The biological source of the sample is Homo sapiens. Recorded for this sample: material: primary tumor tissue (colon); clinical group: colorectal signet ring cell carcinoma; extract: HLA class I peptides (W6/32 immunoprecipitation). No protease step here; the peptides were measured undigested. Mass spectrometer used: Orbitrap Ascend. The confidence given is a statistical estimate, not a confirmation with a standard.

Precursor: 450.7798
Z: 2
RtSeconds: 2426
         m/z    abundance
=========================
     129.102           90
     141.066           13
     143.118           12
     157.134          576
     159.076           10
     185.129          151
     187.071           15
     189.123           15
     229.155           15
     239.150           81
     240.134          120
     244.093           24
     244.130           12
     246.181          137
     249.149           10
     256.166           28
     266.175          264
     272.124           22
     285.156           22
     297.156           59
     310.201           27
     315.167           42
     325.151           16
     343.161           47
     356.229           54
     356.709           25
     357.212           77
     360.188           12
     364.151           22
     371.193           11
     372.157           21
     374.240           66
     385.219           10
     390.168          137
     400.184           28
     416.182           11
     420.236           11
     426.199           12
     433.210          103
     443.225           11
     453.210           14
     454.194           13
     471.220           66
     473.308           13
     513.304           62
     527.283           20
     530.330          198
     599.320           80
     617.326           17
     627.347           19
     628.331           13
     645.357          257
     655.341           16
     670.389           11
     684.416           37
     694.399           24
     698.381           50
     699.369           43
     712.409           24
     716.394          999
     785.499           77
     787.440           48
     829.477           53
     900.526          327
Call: KELGAKAAL (70%)
Peak identities:
m/z 240.134: b2-H2O+
m/z 473.308: y5+
m/z 513.304: y6-NH3+
m/z 530.330: y6+
Likely co-fragmented peptide: ALADGVQKV (2+, m/z 450.76): b2+ 185.129, y2+ 246.181, b3+ 256.166, b4+ 371.193, y3+ 374.240, b6+ 527.283, y6+ 645.357, b7+ 655.341, y7+ 716.394, y8+ 829.477